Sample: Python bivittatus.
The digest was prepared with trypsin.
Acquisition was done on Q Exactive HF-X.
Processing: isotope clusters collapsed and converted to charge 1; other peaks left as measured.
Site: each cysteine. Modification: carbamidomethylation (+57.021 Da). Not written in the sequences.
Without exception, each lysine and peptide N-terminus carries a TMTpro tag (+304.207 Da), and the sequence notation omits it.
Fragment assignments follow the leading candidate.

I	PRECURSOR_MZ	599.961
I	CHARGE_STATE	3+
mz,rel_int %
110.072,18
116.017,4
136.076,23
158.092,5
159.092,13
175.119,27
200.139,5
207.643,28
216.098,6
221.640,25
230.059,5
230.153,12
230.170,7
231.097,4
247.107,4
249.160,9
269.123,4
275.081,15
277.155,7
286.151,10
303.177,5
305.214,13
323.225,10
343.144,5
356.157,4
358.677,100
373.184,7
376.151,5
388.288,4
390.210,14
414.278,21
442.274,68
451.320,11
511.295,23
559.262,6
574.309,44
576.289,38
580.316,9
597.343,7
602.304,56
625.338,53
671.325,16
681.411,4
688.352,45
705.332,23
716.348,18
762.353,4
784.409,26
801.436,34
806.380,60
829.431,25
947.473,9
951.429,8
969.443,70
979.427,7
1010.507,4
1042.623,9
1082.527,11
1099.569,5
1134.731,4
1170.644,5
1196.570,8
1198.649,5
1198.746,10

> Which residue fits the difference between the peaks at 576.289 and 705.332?
The difference is 129.043, which corresponds to glutamate (E), residue mass 129.043.

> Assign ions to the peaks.
175.119  y1 +R
303.177  y2 +Q
390.210  y3 +S
576.289  y4 +W
705.332  y5 +E
806.380  y6 +T
969.443  y7 +Y
1082.527  y8 +I
1196.570  y9 +N
442.274  b1 +H
221.640  b1 2+
602.304  b2 +C
716.348  b3 +N
358.677  b3 2+
829.431  b4 +I
158.092  y1-NH3
286.151  y2-NH3
373.184  y3-NH3
559.262  y4-NH3
951.429  y7-H2O
414.278  a1
574.309  a2
688.352  a3
801.436  a4
216.098  internal-SQ
231.097  internal-TE
249.160  internal-IY-CO
275.081  internal-CN
277.155  internal-IY
110.072  imm H
136.076  imm Y
159.092  imm W
305.214  tag ion

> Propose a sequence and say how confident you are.
HCNIYTEWSQR
Assignment confidence: very high
Not ruled out: n/a